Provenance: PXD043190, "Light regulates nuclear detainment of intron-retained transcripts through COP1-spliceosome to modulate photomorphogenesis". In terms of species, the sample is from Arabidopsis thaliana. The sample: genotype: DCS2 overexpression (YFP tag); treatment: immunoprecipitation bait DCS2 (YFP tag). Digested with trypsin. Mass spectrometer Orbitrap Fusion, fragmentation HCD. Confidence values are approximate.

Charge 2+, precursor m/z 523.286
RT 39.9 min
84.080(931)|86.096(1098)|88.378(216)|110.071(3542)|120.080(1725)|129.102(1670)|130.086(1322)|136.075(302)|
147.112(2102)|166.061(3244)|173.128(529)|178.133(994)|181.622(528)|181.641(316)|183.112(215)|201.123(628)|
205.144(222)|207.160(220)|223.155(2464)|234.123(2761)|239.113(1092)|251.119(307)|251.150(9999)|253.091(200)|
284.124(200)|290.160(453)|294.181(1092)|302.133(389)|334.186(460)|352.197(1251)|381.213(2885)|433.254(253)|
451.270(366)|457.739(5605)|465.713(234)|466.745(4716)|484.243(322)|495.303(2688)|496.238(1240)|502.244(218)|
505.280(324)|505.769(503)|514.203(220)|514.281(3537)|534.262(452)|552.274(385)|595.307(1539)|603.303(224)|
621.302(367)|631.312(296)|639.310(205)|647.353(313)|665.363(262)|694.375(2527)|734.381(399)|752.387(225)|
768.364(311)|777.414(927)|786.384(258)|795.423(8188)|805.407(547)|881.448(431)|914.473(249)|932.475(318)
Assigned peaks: 84.08 imm. K-NH3, 86.10 imm. L/I, 110.07 imm. H, 120.08 imm. F, 129.10 y1-H2O, 130.09 y1-NH3, 147.11 y1, 173.13 int(TV-CO), 183.11 int(TV-H2O), 201.12 int(TV), 223.16 a2, 239.11 int(HT), 251.15 b2, 284.12 int(VDS-H2O), 294.18 y2, 302.13 int(VDS), 334.19 b3-H2O, 352.20 b3, 381.21 y3, 433.25 b4-H2O, 451.27 b4, 457.74 y8-H2O²⁺, 466.75 y8²⁺, 496.24 y4, 514.28 prec-H2O²⁺, 595.31 y5, 647.35 b6-H2O, 665.36 b6, 694.38 y6, 734.38 b7-H2O, 752.39 b7, 777.41 y7-H2O, 795.42 y7, 881.45 b8-H2O, 914.47 y8-H2O, 932.48 y8
Candidates, best first: {"LHTVVDSFK": 0.99}
Bonds covered: 8 of 8 | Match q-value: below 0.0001 | Taxon: Arabidopsis thaliana | Neutral mass: 1044.557 Da